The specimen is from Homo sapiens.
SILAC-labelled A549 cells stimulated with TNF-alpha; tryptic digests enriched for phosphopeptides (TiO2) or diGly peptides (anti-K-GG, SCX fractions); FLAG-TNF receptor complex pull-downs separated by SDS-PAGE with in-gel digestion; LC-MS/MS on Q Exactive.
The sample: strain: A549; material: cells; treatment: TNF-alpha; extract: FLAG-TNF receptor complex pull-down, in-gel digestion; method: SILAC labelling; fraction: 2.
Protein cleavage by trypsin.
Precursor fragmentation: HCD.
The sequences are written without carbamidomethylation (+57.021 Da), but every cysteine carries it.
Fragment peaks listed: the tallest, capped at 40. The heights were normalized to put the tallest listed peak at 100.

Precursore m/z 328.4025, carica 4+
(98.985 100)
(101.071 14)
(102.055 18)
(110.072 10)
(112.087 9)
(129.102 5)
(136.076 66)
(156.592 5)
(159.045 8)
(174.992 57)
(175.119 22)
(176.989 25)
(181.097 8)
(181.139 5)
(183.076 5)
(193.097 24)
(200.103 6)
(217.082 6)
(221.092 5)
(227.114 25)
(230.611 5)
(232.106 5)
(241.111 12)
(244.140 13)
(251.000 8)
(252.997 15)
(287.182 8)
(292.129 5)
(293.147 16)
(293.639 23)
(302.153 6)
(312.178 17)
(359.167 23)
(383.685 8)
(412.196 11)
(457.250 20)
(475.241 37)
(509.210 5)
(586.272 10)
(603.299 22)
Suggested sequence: SRDEGYQYHR (prob. 0.99)
Modifications: none
Elemental formula: C55H79N19O19
Mass error: +0.7 ppm
Cleavages seen: 8 of 9
From protein: OTU domain-containing protein 4 (OTUD4, Q01804)
Observed mass: 1309.581 Da
Order taken from the database: S1-R2
Assigned peaks: 101.07: Imm-Q, 102.06: Imm-E, 110.07: Imm-H, 112.09: Imm-R-NH3, 136.08: Imm-Y, 156.59: y2²⁺, 175.12: y1, 193.10: GY-CO internal, 221.09: GY internal, 227.11: b2-NH3, 244.14: b2, 292.13: YQ internal, 293.64: y4-NH3²⁺, 302.15: y4²⁺, 312.18: y2, 359.17: b3, 383.69: y5²⁺, 412.20: y6²⁺, 475.24: y3, 586.27: y4-NH3, 603.30: y4